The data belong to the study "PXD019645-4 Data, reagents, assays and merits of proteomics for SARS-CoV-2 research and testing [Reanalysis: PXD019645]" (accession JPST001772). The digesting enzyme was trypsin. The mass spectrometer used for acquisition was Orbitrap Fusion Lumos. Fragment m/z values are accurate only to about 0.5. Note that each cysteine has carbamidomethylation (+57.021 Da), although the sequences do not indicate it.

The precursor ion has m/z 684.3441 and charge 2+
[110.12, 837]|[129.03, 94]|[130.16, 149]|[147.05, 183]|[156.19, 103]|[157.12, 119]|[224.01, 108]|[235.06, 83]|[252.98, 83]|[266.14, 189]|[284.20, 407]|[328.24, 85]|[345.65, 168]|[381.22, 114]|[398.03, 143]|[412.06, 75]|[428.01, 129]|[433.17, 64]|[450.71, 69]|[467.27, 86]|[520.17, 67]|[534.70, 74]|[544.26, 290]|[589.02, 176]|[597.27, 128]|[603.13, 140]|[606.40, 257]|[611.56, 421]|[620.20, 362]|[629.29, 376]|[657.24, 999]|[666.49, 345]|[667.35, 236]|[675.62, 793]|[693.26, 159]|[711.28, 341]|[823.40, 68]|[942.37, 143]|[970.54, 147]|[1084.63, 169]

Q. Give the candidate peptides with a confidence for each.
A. RWNSLPSENHK (confidence 99%)

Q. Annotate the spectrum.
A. 110.12 (imm H); 129.03 (a1 or y1-H2O); 130.16 (y1-NH3); 147.05 (y1); 266.14 (y2-H2O); 284.20 (y2); 381.22 (y3-NH3); 398.03 (y3); 544.26 (b4); 597.27 (y5-NH3 or y10-H2O^2+); 606.40 (y10^2+); 611.56 (b10^2+); 657.24 (b5); 675.62 (parent-H2O^2+); 693.26 (y6-H2O); 711.28 (y6); 823.40 (b7-H2O); 942.37 (a8); 970.54 (b8); 1084.63 (b9)

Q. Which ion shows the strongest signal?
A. The peak at m/z 657.24 belongs to b5, i.e. the first 5 residues (RWNSL), charge 1+.

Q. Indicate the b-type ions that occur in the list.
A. b4, b5, b8, b9 and b10.

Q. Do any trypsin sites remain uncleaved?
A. 1, located after R1.